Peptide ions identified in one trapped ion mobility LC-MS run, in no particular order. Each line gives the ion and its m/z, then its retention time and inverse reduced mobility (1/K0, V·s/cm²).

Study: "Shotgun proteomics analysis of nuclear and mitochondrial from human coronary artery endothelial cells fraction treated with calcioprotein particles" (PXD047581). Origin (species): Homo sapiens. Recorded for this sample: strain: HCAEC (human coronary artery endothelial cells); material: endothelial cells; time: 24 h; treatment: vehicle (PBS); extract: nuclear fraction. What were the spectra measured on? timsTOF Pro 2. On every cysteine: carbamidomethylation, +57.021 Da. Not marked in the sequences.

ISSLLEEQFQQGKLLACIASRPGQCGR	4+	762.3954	41.6	0.963
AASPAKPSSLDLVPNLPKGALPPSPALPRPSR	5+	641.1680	38.8	0.969
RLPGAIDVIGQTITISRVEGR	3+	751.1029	40.6	0.998
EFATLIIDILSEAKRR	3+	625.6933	50.6	0.881
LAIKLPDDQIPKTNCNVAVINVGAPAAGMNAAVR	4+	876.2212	41.9	1.108
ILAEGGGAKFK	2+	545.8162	11.0	0.936
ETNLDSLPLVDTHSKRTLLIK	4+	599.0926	32.5	0.864
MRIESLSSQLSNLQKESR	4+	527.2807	27.7	0.843
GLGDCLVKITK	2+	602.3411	24.8	0.953
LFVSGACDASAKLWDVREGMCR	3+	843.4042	35.2	1.064
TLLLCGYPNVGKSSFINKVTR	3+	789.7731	34.6	1.022
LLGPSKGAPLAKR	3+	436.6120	10.3	0.779
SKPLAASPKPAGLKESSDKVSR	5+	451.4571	9.1	0.812
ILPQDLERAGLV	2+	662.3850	38.8	0.963
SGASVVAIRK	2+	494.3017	9.0	0.863
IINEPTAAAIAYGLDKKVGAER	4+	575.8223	32.7	0.877
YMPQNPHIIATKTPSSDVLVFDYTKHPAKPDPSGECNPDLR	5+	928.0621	31.7	1.060
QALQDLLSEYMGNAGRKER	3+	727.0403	38.9	0.939
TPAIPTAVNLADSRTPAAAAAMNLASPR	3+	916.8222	41.4	1.015
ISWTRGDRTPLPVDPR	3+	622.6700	24.1	0.831
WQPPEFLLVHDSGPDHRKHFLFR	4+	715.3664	36.9	0.940
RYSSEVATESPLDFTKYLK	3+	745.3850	38.7	1.018